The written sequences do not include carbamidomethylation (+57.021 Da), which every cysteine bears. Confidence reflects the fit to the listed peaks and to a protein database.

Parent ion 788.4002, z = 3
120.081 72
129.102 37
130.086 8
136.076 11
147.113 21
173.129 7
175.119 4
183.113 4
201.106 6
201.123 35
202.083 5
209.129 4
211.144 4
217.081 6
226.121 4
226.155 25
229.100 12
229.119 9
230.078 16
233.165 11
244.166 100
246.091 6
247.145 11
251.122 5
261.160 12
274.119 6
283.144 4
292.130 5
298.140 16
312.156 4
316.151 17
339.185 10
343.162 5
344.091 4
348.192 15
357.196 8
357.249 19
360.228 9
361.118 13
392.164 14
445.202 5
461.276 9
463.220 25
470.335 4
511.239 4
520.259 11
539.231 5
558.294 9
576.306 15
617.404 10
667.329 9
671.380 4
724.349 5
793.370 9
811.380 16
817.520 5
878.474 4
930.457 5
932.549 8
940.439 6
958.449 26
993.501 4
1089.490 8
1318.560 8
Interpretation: KPMYFGSFMNDLDTVFIIPK
Estimated confidence: near certain
Calculated mass: 2362.1741 Da
Intensity explained: 91%
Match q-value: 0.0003
Taxon: Treponema denticola
Neutral mass: 2362.179 Da
Order taken from the database: K1-P2, N10-D11, T14-V15
Peak labels:
mz,ion
120.081,immonium F
129.102,y1-H2O
130.086,y1-NH3
136.076,immonium Y
147.113,y1
173.129,int TV-CO
183.113,int TV-H2O
201.106,int PM-CO
201.123,int TV
202.083,int ND-CO
209.129,b2-NH3
211.144,int IP
217.081,int DT
226.155,b2
229.100,int PM
229.119,int DL
230.078,int ND
233.165,int FI-CO
244.166,y2
246.091,int MN
247.145,int VF
261.160,int FI
274.119,int FGS-H2O
292.130,int FGS
298.140,int DTV-H2O
316.151,int DTV
339.185,b3-H2O
343.162,int NDL
348.192,int TVF
357.196,b3
357.249,y3
360.228,int VFI
361.118,int MND
392.164,int PMY
461.276,int TVFI
463.220,int DTVF
470.335,y4
520.259,b4
539.231,int PMYF
617.404,y5
667.329,b5
724.349,b6
793.370,b7-H2O
811.380,b7
817.520,y7
930.457,a8
932.549,y8
940.439,b8-H2O
958.449,b8
1089.490,b9
1318.560,b11

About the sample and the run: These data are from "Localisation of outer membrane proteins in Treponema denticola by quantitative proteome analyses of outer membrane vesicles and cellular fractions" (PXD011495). Taxonomy: Treponema denticola ATCC 35405. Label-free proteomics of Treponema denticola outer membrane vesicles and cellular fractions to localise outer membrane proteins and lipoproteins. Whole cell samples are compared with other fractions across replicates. Experimental condition: strain: ATCC 35405. Digest: trypsin. Fragmentation: HCD; instrument: Q Exactive.